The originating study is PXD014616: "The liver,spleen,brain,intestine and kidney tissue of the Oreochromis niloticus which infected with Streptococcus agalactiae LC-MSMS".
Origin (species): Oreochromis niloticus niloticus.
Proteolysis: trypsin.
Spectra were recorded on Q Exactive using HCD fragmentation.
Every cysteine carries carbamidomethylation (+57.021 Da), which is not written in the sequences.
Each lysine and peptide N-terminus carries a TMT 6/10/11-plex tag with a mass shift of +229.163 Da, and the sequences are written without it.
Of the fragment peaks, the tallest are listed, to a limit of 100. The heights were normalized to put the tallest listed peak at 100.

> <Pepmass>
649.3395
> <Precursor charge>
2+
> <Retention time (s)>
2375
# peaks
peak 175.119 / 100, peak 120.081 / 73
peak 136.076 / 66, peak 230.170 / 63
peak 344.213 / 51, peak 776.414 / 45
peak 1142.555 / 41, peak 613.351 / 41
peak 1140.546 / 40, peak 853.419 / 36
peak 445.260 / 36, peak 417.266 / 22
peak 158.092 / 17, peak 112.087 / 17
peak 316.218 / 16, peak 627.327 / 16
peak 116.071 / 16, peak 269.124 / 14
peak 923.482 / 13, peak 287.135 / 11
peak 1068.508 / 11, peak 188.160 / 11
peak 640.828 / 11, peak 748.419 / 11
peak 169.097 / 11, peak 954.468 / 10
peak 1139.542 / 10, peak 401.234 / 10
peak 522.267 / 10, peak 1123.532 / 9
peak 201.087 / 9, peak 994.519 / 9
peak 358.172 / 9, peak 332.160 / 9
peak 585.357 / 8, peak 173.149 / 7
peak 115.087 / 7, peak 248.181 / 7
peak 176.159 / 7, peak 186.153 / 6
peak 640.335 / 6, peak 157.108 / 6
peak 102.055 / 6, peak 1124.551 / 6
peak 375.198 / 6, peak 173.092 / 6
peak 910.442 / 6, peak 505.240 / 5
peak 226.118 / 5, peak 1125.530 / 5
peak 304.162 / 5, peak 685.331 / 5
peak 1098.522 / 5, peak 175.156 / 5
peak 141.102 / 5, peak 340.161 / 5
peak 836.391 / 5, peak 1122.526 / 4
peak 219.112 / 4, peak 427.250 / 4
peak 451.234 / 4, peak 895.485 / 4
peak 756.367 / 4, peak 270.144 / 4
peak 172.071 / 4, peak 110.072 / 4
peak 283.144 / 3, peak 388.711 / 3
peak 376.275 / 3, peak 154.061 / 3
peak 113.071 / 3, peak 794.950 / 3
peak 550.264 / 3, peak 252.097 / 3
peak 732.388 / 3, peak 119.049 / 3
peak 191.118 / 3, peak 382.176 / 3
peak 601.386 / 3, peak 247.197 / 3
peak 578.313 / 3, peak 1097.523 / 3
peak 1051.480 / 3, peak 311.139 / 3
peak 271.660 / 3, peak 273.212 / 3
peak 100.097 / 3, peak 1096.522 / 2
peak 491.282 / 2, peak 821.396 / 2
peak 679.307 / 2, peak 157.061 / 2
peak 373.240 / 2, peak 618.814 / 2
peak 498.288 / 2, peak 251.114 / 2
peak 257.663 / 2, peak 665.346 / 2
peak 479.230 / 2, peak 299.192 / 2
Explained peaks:
175.119  y1 +R
304.162  y2 +E
375.198  y3 +A
522.267  y4 +F
685.331  y5 +Y
756.367  y6 +A
853.419  y7 +P
954.468  y8 +T
344.213  b1 +N
445.260  b2 +T
613.351  b4 +PA
776.414  b5 +Y
923.482  b6 +F
994.519  b7 +A
157.108  y1-H2O
158.092  y1-NH3
287.135  y2-NH3
358.172  y3-NH3
505.240  y4-NH3
836.391  y7-NH3
427.250  b2-H2O
316.218  a1
417.266  a2
585.357  a4
748.419  a5
895.485  a6
640.335  precursor-H2O^2
640.828  precursor-NH3^2
141.102  internal PA-CO
169.097  internal PA
173.092  internal AE-CO
191.118  internal FA-CO
201.087  internal AE
219.112  internal FA
270.144  internal TPA
283.144  internal YF-CO
311.139  internal YF
332.160  internal PAY
382.176  internal AYF
479.230  internal PAYF
550.264  internal PAYFA
679.307  internal PAYFAE
102.055  imm E
112.087  imm R-NH3
120.081  imm F
136.076  imm Y
230.170  tag ion
Proposed sequence: NTPAYFAER
Probability: 99%
Modified residues: only the fixed ones | Elemental formula: C56[13C]4H89N14[15N]O17 | Theoretical neutral mass: 1296.6665 Da | Precursor error: -1.6 ppm | Share of listed intensity explained: 70% | Bonds covered: 8 of 8 | From protein: Annexin (ANXA11, A0A669DEX5) | Protein positions: 496-504 | Neutral mass: 1296.664 Da